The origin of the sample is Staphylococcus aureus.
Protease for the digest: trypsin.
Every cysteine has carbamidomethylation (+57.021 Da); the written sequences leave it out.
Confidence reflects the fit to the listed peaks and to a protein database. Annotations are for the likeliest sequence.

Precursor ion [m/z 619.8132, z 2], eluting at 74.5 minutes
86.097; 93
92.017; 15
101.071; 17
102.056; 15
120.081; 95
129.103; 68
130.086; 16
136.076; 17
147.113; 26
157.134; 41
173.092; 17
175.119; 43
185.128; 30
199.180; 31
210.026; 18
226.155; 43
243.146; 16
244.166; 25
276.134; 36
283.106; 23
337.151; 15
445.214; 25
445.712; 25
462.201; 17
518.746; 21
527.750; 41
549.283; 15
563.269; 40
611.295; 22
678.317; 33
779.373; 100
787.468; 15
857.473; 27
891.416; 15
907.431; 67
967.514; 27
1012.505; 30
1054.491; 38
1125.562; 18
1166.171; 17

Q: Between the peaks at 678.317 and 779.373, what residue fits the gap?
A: A gap of 101.056 fits threonine (T), residue mass 101.048.

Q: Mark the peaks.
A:
175.12	y1
549.28	y4
678.32	y5
779.37	y6
907.43	y7
1054.49	y8
527.75	y8^2
563.27	y9^2
185.13	b2
445.21	y7-18^2
445.71	y7-17^2
518.75	y8-18^2
157.13	a2
611.30	precursor-17^2
276.13	int. FQ
86.10	L/I immonium
101.07	Q immonium
102.06	E immonium
120.08	F immonium

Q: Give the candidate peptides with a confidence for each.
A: LAFQTEDMKR
Probability: 99%
Close rivals: none in contention

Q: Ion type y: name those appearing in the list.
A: y1, y4, y5, y6, y7, y8 and y9.

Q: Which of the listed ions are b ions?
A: b2.

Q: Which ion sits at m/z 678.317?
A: The ion y5 gives the peak at m/z 678.317; it corresponds to the last 5 residues (EDMKR), charge 1+.

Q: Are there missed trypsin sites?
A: missed=1; after K9.